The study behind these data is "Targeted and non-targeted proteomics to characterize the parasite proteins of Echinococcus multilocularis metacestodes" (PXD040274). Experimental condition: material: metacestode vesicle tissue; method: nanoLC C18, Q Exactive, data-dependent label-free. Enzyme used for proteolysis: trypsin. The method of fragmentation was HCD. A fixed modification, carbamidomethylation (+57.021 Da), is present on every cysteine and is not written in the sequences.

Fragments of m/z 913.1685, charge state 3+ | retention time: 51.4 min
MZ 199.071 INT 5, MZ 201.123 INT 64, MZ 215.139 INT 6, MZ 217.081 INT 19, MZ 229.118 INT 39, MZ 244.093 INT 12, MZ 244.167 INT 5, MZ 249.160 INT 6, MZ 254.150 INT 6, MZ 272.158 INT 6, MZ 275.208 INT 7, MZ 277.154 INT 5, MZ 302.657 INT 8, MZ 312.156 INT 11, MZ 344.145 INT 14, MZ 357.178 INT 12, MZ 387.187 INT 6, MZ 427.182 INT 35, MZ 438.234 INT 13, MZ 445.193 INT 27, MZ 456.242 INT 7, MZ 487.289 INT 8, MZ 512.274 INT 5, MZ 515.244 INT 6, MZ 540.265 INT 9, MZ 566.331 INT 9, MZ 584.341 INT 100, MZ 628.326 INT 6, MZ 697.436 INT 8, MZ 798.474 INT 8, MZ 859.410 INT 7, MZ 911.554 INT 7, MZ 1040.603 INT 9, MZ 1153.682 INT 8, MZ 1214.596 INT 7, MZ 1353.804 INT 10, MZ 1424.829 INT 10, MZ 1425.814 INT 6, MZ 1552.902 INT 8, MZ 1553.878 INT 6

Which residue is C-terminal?
The residue is lysine (K).

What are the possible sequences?
DLDTISAIDQIQASLLEITLPPDKK, 99%

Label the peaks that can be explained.
199.07: int(DT-H2O); 201.12: a2; 215.14: int(TI); 217.08: int(DT); 229.12: b2; 244.09: int(DQ); 254.15: int(ISA-H2O); 272.16: int(ISA); 275.21: y2; 344.15: b3; 357.18: int(IDQ); 387.19: int(SAID); 427.18: b4-H2O; 438.23: int(PPDK); 445.19: b4; 487.29: y4; 540.27: b5-H2O; 566.33: y5-H2O; 584.34: y5; 697.44: y6; 798.47: y7; 911.55: y8; 1040.60: y9; 1153.68: y10; 1353.80: y12; 1424.83: y13; 1552.90: y14

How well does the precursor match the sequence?
That is an error of +1.5 ppm, since the calculated m/z is 913.1672.